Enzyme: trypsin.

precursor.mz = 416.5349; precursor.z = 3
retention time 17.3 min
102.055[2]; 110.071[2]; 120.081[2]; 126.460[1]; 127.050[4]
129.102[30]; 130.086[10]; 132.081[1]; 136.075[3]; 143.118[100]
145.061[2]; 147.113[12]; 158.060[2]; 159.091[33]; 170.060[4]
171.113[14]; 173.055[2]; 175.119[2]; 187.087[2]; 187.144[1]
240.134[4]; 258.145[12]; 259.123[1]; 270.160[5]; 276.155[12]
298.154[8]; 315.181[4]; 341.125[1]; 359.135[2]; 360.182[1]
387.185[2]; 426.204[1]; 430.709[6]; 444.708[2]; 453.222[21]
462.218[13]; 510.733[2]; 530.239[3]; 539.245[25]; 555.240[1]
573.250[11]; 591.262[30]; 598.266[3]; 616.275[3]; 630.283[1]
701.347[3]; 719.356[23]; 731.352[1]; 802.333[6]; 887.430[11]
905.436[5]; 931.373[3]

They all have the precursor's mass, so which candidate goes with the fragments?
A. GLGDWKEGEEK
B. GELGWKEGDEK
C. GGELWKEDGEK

GLGDWKEGEEK, option A.

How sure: very high
Assigned peaks: 102.055 [imm(E)], 129.102 [y1-H2O], 130.086 [y1-NH3], 143.118 [a2], 145.061 [internal-GD-CO], 147.113 [y1], 159.091 [imm(W)], 171.113 [b2], 173.055 [internal-GD], 258.145 [y2-H2O], 276.155 [y2], 315.181 [internal-WK], 359.135 [internal-GDW], 360.182 [y6(2+)], 387.185 [y3-H2O], 444.708 [y7-NH3(2+)], 453.222 [y7(2+)], 462.218 [y4], 510.733 [y8(2+)], 530.239 [y9-H2O(2+)], 539.245 [y9(2+)], 573.250 [y5-H2O], 591.262 [y5], 701.347 [y6-H2O], 719.356 [y6], 887.430 [y7-H2O], 905.436 [y7]